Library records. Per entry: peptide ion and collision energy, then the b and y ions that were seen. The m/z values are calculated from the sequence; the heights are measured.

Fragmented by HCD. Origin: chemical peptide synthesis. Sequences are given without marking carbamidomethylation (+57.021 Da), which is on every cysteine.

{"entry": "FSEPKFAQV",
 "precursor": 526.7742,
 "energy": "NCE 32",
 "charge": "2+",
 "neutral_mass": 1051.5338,
 "mz": [118.0863, 235.1077, 246.1448, 317.1819, 364.1503, 404.2054, 464.2504, 589.2980, 592.3453, 689.3981, 736.3665, 807.4036, 818.4407, 905.4727, 935.4622],
 "abundance": [300, 350, 100, 30, 50, 20, 40, 90, 100, 999, 70, 200, 180, 210, 140],
 "ion": ["y1", "b2", "y2", "y3", "b3", "b7++", "y4", "b5", "y5", "y6", "b6", "b7", "y7", "y8", "b8"]}

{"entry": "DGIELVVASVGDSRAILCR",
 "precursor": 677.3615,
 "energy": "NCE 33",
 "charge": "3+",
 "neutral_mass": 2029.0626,
 "mz": [173.0557, 175.1190, 286.1397, 415.1823, 438.2476, 448.2337, 495.7611, 524.2719, 528.2664, 561.3177, 573.8060, 617.3221, 627.3348, 632.3549, 652.8406, 702.3748, 751.9090, 808.4510, 872.9724, 875.4880, 929.5144],
 "abundance": [20, 70, 190, 180, 320, 20, 20, 60, 90, 20, 40, 250, 60, 30, 470, 999, 869, 559, 719, 50, 10],
 "ion": ["b2", "y1", "b3", "b4", "y7++", "y3", "y8++", "y9++", "b5", "y4", "y10++", "y11++", "b6", "y5", "y12++", "y13++", "y14++", "y15++", "y16++", "y7", "y17++"]}

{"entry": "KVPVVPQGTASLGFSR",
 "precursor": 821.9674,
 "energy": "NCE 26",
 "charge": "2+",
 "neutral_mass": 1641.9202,
 "mz": [228.1707, 424.2918, 466.2408, 523.3602, 560.7909, 610.3251, 708.3857, 737.3940, 757.9199, 895.4632, 1023.5218, 1120.5746, 1219.6429, 1318.7114, 1415.7642],
 "abundance": [60, 30, 10, 160, 220, 110, 809, 10, 80, 40, 20, 999, 110, 20, 190],
 "ion": ["b2", "b4", "y4", "b5", "y11++", "y12++", "y14++", "y7", "y15++", "y9", "y10", "y11", "y12", "y13", "y14"]}

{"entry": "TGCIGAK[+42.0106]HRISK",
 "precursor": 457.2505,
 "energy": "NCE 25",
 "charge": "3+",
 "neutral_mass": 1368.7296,
 "mz": [147.1128, 159.0764, 234.1448, 319.1071, 405.7509, 432.1911, 441.2694, 469.7802, 503.3300, 512.2613, 526.3222, 606.3375, 612.3193, 634.8483, 640.3889, 938.5530],
 "abundance": [40, 230, 30, 220, 40, 30, 70, 999, 20, 10, 839, 989, 30, 929, 50, 40],
 "ion": ["y1", "b2", "y2", "b3", "y6++", "b4", "y7++", "y8++", "y4", "b9++", "y9++", "y10++", "b11++", "y11++", "y5", "y8"]}

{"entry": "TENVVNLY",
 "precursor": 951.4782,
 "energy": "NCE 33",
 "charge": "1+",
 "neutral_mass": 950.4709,
 "mz": [182.0812, 231.0975, 295.1652, 345.1405, 444.2089, 543.2773, 657.3203, 770.4043],
 "abundance": [30, 180, 90, 669, 999, 559, 140, 220],
 "ion": ["y1", "b2", "y2", "b3", "b4", "b5", "b6", "b7"]}

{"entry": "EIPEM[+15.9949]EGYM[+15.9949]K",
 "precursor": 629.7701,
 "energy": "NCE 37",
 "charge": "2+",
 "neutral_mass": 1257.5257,
 "mz": [147.1128, 243.1339, 294.1482, 322.1414, 457.2115, 460.1804, 508.7068, 514.2330, 643.2756, 790.3110, 919.3536, 1016.4064],
 "abundance": [293, 155, 327, 17, 138, 17, 999, 448, 293, 448, 379, 362],
 "ion": ["y1", "b2", "y2", "y5++", "y3", "y7++", "y8++", "y4", "y5", "y6", "y7", "y8"]}

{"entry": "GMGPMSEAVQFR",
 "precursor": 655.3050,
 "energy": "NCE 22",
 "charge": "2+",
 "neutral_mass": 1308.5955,
 "mz": [175.1190, 189.0692, 246.0907, 322.1874, 450.2459, 474.1839, 532.7633, 549.3143, 561.2740, 620.3515, 626.7943, 690.2585, 749.3940, 761.2957, 836.4261, 860.3641, 967.4666, 988.4227, 1064.5193, 1121.5408],
 "abundance": [70, 60, 30, 100, 190, 60, 559, 130, 999, 210, 40, 30, 170, 40, 260, 50, 50, 50, 50, 120],
 "ion": ["y1", "b2", "b3", "y2", "y3", "b5", "y9++", "y4", "y10++", "y5", "y11++", "b7", "y6", "b8", "y7", "b9", "y8", "b10", "y9", "y10"]}

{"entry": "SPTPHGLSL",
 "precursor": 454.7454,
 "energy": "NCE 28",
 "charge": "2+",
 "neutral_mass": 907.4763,
 "mz": [110.0706, 132.1019, 185.0921, 219.1339, 286.1397, 289.1401, 345.6821, 362.7030, 389.1981, 411.2294, 520.2514, 526.2984, 577.2729, 623.3511, 690.3569, 724.3988, 777.3890, 821.4516],
 "abundance": [20, 450, 420, 809, 110, 70, 220, 30, 130, 999, 80, 400, 110, 539, 310, 460, 220, 110],
 "ion": ["imm H", "y1", "b2", "y2", "b3", "b6++", "b7++", "y7++", "b8++", "y8++", "b5", "y5", "b6", "y6", "b7", "y7", "b8", "y8"]}